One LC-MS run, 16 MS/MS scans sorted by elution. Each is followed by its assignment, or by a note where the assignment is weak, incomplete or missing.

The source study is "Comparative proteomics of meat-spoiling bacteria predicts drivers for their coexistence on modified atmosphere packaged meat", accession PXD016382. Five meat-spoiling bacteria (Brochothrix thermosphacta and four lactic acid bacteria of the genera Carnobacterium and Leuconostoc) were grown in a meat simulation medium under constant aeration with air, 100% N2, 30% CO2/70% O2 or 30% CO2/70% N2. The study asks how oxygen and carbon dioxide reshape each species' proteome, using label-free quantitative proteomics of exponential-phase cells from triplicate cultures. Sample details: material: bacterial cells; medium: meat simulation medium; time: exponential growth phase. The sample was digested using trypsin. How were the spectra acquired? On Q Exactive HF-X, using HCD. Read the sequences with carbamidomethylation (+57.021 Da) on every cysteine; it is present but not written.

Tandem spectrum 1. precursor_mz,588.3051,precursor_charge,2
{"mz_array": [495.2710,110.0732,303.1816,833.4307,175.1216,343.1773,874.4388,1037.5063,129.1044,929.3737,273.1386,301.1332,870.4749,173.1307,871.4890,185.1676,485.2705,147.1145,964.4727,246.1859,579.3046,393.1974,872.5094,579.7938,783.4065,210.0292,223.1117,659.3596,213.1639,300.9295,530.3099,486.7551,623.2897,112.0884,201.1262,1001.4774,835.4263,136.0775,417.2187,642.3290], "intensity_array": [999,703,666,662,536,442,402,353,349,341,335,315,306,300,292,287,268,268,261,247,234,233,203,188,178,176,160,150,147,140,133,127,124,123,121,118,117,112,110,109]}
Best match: ADRPITESMR
How sure: very strong, 99%
Explained intensity: 36%
Labelled peaks: immonium R-NH3 112.09 | y1+ 175.12 | b3+ 343.18 | y3+ 393.20 | y7++ 417.22 | y8-NH3++ 486.76 | y8++ 495.27 | prec-H2O++ 579.30 | prec-NH3++ 579.79 | y5+ 623.29 | b7+ 783.41 | y7+ 833.43 | b9+ 1001.48

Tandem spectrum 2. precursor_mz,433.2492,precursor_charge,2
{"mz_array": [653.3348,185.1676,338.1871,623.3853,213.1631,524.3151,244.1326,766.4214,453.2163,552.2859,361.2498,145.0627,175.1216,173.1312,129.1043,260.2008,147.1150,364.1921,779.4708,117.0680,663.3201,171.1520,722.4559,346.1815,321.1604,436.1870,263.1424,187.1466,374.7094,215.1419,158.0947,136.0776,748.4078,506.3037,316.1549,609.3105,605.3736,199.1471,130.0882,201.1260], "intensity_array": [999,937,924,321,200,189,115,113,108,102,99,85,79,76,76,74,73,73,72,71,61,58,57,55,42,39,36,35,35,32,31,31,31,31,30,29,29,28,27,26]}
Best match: VITVDYR
How sure: very strong, 99%
Explained intensity: 70%
Labelled peaks: immonium Y 136.08 | y1-NH3+ 158.09 | internal-TV-CO 173.13 | y1+ 175.12 | a2+ 185.17 | internal-IT-CO 187.15 | internal-TV 201.13 | b2+ 213.16 | internal-IT 215.14 | internal-TVD 316.15 | y2-NH3+ 321.16 | y2+ 338.19 | y6-H2O++ 374.71 | y3-NH3+ 436.19 | y3+ 453.22 | y4+ 552.29 | y5+ 653.33 | y6-H2O+ 748.41 | y6+ 766.42
Probably mixed in: SGVVYTIK (2+, m/z 433.76): b2+ 145.06 | y1+ 147.12 | b3+ 244.13 | y2+ 260.20 | y3+ 361.25 | y4+ 524.32 | y5+ 623.39 | y6+ 722.46

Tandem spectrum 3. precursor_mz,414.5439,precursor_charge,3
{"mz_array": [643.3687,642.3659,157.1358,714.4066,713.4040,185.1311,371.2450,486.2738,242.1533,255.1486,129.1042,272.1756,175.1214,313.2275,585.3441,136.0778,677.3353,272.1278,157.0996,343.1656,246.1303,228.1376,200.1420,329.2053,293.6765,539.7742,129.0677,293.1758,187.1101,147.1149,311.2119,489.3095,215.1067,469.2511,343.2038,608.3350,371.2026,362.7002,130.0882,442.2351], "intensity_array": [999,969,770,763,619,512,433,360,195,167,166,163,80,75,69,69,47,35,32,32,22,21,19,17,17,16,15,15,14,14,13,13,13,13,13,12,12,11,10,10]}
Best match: YCIKPEFER
How sure: strong, 90%
Explained intensity: 3%
Labelled peaks: immonium Y 136.08 | y1+ 175.12 | y8++ 539.77 | y5+ 677.34

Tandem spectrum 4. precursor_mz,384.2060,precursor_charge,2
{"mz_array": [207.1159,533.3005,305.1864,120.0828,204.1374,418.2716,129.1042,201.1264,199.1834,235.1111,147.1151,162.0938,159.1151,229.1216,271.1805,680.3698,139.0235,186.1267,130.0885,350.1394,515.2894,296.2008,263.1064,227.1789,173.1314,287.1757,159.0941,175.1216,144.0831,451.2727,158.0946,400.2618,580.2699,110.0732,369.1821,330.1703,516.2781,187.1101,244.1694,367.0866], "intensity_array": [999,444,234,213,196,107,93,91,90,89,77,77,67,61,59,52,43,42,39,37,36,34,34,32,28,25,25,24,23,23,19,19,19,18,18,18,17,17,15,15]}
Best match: SFDLTGK
How sure: very strong, 99%
Explained intensity: 82%
Labelled peaks: immonium F 120.08 | y1-H2O+ 129.10 | y1-NH3+ 130.09 | y1+ 147.12 | y2-H2O+ 186.13 | y2-NH3+ 187.11 | y4-NH3++ 201.13 | y2+ 204.14 | a2+ 207.12 | internal-DL 229.12 | b2+ 235.11 | internal-FD 263.11 | y3-H2O+ 287.18 | y3+ 305.19 | internal-DLT 330.17 | b3+ 350.14 | y4-H2O+ 400.26 | y4+ 418.27 | y5-H2O+ 515.29 | y5-NH3+ 516.28 | y5+ 533.30 | y6+ 680.37

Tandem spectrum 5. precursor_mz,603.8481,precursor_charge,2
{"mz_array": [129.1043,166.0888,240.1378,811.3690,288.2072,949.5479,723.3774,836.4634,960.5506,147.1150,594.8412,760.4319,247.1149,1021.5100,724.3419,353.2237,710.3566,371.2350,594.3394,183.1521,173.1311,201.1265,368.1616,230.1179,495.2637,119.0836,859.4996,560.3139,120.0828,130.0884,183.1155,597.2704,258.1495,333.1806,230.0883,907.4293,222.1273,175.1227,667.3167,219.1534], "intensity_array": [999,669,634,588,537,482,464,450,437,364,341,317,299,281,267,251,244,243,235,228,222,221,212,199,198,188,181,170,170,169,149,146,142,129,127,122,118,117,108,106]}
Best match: EKLLYNLGEK
How sure: very strong, 99%
Explained intensity: 42%
Labelled peaks: y1-H2O+ 129.10 | y1-NH3+ 130.09 | y1+ 147.12 | b2-H2O+ 240.14 | b2+ 258.15 | y3+ 333.18 | b3-H2O+ 353.22 | b3+ 371.24 | y5+ 560.31 | prec-H2O++ 594.84 | y6+ 723.38 | y7+ 836.46 | y8+ 949.55

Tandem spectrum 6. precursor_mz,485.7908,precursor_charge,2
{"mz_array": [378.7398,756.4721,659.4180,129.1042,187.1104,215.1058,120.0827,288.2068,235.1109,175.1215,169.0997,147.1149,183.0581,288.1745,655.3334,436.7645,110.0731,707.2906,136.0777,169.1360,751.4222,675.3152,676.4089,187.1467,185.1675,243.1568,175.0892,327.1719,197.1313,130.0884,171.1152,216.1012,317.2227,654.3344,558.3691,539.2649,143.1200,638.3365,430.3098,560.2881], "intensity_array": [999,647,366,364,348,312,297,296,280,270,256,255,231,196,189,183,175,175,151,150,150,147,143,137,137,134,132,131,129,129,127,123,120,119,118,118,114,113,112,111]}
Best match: VDPTQIGIK
How sure: very strong, 99%
Explained intensity: 48%
Labelled peaks: y1-H2O+ 129.10 | y1-NH3+ 130.09 | internal-IG-CO 143.12 | y1+ 147.11 | internal-IG 171.12 | a2+ 187.11 | b2+ 215.11 | y3+ 317.22 | internal-PTQ 327.17 | y7++ 378.74 | y4+ 430.31 | y5+ 558.37 | y6+ 659.42 | y7+ 756.47

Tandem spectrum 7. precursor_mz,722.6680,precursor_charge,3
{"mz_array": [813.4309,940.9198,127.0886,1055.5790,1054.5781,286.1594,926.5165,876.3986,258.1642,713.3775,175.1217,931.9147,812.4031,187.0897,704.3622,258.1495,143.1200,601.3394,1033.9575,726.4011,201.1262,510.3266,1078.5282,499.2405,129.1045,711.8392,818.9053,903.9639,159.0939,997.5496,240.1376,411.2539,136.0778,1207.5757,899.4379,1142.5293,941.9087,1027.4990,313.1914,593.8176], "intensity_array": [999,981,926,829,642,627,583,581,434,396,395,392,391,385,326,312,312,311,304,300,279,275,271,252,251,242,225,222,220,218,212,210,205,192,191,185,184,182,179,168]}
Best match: VWETEQNHDQSPYTFER
How sure: very strong, 99%
Explained intensity: 34%
Labelled peaks: immonium Y 136.08 | immonium W 159.09 | y1+ 175.12 | a2+ 258.16 | b2+ 286.16 | y6+ 812.40 | y14++ 876.40 | y7+ 899.44 | b15++ 931.91 | y15++ 940.92 | y8+ 1027.50 | y16++ 1033.96 | y9+ 1142.53
Probably mixed in: VGTMGALSTDVHVR (2+, m/z 721.88): b3+ 258.15 | y3+ 411.25 | y6+ 726.40 | y7+ 813.43 | y8+ 926.52 | y10+ 1054.58

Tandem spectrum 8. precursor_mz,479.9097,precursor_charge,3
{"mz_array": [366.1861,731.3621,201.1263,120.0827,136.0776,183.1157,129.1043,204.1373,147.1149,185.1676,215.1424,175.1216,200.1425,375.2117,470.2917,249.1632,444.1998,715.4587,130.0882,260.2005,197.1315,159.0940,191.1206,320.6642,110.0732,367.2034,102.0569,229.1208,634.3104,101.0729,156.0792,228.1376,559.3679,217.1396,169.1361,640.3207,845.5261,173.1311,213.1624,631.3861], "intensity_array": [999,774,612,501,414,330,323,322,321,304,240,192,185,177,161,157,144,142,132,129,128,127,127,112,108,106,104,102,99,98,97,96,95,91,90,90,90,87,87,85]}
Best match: TKEM[Oxidation]DEEWLLK
How sure: strong, 90%
Explained intensity: 9%
Labelled peaks: y1-NH3+ 130.09 | y1+ 147.11 | immonium W 159.09 | y2+ 260.20 | y4+ 559.37

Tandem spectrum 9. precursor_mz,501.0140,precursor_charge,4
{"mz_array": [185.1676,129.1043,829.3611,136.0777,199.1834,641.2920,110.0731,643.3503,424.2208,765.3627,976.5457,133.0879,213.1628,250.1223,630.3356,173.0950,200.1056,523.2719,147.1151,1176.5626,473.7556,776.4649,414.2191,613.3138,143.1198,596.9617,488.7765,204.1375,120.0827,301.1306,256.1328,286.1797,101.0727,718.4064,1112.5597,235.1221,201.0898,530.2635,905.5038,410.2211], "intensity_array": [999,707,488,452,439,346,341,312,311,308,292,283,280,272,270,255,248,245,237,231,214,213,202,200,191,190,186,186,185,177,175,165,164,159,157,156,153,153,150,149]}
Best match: IVAQYHIPHISTGDM[Oxidation]FR
How sure: weak, 60%
Labelled peaks: immonium H 110.07 | immonium F 120.08 | immonium Y 136.08 | a2+ 185.17 | b2+ 213.16 | y15+++ 596.96 | y7+ 829.36 | b8-NH3+ 905.50 | y10+ 1176.56

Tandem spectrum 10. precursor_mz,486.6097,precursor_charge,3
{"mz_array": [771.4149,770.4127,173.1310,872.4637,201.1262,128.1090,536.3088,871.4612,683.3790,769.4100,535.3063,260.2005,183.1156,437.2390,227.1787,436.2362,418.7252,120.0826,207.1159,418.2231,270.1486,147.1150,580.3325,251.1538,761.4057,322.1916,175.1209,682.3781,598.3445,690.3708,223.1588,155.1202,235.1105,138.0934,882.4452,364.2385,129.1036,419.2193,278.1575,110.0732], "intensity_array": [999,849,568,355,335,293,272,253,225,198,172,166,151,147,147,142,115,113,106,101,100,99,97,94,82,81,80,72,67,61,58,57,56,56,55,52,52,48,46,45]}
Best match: HIIFSVANQAVMK
How sure: strong, 90%
Explained intensity: 12%
Labelled peaks: immonium H 110.07 | immonium F 120.08 | y1-H2O+ 129.10 | y1+ 147.12 | a2+ 223.16 | b2+ 251.15 | y2+ 278.16 | b3+ 364.24 | b5-H2O+ 580.33 | b5+ 598.34 | y6+ 690.37 | y7+ 761.41
Probably mixed in: VTSFVNFR (2+, m/z 485.27): y1+ 175.12 | b2+ 201.13 | y2+ 322.19 | y3+ 436.24 | y4+ 535.31 | y5+ 682.38 | y6+ 769.41

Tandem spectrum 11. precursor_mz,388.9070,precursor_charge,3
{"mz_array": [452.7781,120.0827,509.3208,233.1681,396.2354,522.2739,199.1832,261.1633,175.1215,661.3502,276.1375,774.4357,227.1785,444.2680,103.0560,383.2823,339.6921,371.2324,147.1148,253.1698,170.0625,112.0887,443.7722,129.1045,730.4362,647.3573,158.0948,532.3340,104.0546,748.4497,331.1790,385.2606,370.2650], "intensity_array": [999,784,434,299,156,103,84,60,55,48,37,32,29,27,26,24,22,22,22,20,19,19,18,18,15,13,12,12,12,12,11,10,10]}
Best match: FLLIRPYSR
How sure: very strong, 99%
Explained intensity: 93%
Labelled peaks: immonium R-NH3 112.09 | immonium F 120.08 | y1-NH3+ 158.09 | y1+ 175.12 | internal-LL-CO 199.18 | internal-LL 227.18 | a2+ 233.17 | b2+ 261.16 | y5-NH3++ 331.18 | y5++ 339.69 | internal-LIR 383.28 | y6++ 396.24 | y7-H2O++ 443.77 | y7-NH3++ 444.27 | y7++ 452.78 | y8++ 509.32 | y4+ 522.27 | y5-NH3+ 661.35 | y6-NH3+ 774.44

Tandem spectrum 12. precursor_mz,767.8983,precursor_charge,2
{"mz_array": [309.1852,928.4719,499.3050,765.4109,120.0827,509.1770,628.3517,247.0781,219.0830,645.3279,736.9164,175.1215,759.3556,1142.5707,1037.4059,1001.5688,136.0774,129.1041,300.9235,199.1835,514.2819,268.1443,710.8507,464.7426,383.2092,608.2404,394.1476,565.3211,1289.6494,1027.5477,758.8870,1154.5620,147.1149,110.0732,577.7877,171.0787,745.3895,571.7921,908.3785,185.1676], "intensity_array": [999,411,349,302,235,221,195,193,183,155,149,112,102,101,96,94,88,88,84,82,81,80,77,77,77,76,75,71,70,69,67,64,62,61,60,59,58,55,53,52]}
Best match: [Gln->pyro-Glu]-QRIPEGYIMTSTR
How sure: strong, 90%
Explained intensity: 17%
Labelled peaks: immonium Y 136.08 | y1+ 175.12 | b2+ 268.14 | y8++ 464.74 | y10++ 577.79 | prec-H2O++ 758.89 | y8+ 928.47 | y10+ 1154.56
Probably mixed in: DMFDVYHEPINR (2+, m/z 768.36): b2+ 247.08 | b3+ 394.15 | y4+ 499.31 | b4+ 509.18 | y5+ 628.35 | y6+ 765.41 | b7+ 908.38 | y8+ 1027.55 | y9+ 1142.57 | y10+ 1289.65

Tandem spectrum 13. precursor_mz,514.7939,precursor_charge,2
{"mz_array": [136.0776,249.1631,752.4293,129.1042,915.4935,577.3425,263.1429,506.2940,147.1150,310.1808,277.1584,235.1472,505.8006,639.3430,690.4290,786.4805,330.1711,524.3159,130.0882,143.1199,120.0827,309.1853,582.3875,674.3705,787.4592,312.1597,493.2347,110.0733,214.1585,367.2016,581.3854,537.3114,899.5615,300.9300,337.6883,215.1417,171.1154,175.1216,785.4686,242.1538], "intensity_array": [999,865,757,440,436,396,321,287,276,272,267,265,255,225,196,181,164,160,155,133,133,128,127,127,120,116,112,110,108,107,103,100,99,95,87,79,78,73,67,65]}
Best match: IYIDTLYK
How sure: very strong, 99%
Explained intensity: 59%
Labelled peaks: y1-H2O+ 129.10 | y1-NH3+ 130.09 | immonium Y 136.08 | y1+ 147.12 | internal-TL 215.14 | a2+ 249.16 | b2+ 277.16 | y2+ 310.18 | internal-IDT-H2O 312.16 | internal-IDT 330.17 | internal-YIDT 493.23 | y4+ 524.32 | y5+ 639.34 | y6+ 752.43 | y7+ 915.49

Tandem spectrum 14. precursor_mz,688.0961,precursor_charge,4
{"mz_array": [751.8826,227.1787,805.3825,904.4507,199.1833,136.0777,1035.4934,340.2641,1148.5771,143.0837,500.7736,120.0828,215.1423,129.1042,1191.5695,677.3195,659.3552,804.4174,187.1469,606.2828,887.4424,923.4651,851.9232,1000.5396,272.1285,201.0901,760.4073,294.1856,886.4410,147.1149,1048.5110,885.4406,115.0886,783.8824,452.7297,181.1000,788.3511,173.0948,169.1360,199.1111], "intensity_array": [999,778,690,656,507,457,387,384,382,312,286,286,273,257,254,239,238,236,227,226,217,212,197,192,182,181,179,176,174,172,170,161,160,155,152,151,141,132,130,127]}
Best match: DDKFELGVAAAEPTISSDDKTYTFK isolated at M+1
How sure: strong, 90%
Explained intensity: 61%
Labelled peaks: internal-AA-CO 115.09 | immonium F 120.08 | y1-H2O+ 129.10 | immonium Y 136.08 | internal-AA 143.08 | y1+ 147.11 | internal-AE-CO 173.09 | internal-PT-H2O 181.10 | internal-TI-CO 187.15 | internal-PT 199.11 | internal-AE 201.09 | internal-TI 215.14 | internal-AAE 272.13 | y2+ 294.19 | b8++ 452.73 | y5+ 659.36 | y13++ 751.88 | b7-NH3+ 788.35 | b7+ 805.38 | y15++ 851.92 | y7-NH3+ 885.44 | b8-H2O+ 886.44 | y16++ 887.44 | b8+ 904.45 | y10+ 1191.57
Probably mixed in: ILLMVQAGDATDK (2+, m/z 687.88): b2+ 227.18 | b3+ 340.26 | y6+ 606.28 | y7+ 677.32 | y10+ 1035.49 | y11+ 1148.58

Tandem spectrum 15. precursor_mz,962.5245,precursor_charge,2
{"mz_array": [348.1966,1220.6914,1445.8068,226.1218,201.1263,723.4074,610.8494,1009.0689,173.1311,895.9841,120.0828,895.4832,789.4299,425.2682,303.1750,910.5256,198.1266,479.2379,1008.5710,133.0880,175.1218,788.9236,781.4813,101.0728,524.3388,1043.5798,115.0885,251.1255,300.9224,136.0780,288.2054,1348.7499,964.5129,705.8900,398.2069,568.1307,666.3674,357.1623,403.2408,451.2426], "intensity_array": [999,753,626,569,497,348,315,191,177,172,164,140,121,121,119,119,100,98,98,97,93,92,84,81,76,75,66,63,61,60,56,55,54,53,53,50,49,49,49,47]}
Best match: TVFMPQPNVESAVVHLR
How sure: very strong, 99%
Explained intensity: 80%
Labelled peaks: immonium Q 101.07 | immonium F 120.08 | a2+ 173.13 | y1+ 175.12 | internal-PQ-CO 198.13 | b2+ 201.13 | internal-PQ 226.12 | y2+ 288.21 | b3+ 348.20 | internal-MPQ 357.16 | y3+ 425.27 | a4+ 451.24 | b4+ 479.24 | y4+ 524.34 | y11++ 610.85 | y12-NH3++ 666.37 | y13++ 723.41 | y7+ 781.48 | y14++ 788.92 | y14++ iso1 789.43 | y8+ 910.53 | y11+ 1220.69 | y12+ 1348.75 | y13+ 1445.81

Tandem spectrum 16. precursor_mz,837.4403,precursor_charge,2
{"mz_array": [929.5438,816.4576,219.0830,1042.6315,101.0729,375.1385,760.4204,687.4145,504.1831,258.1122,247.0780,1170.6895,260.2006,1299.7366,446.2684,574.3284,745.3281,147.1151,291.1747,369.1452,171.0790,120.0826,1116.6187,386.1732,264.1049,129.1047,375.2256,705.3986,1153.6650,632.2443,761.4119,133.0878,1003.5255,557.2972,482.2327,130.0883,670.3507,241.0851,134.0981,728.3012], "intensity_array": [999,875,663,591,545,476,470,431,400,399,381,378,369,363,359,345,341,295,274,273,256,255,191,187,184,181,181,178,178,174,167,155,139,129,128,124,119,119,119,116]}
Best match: DMQEQLIELQADLK
How sure: very strong, 99%
Explained intensity: 77%
Labelled peaks: immonium Q 101.07 | y1-H2O+ 129.10 | y1-NH3+ 130.09 | y1+ 147.12 | a2+ 219.08 | b2+ 247.08 | internal-QE 258.11 | y2+ 260.20 | b3+ 375.14 | y3+ 375.23 | internal-QEQ 386.17 | y4+ 446.27 | b4+ 504.18 | y5-NH3+ 557.30 | y5+ 574.33 | b5+ 632.24 | y6+ 687.41 | y12-H2O++ 705.40 | b6-NH3+ 728.30 | b6+ 745.33 | y7+ 816.46 | y8+ 929.54 | y9+ 1042.63 | y10-NH3+ 1153.67 | y10+ 1170.69 | y11+ 1299.74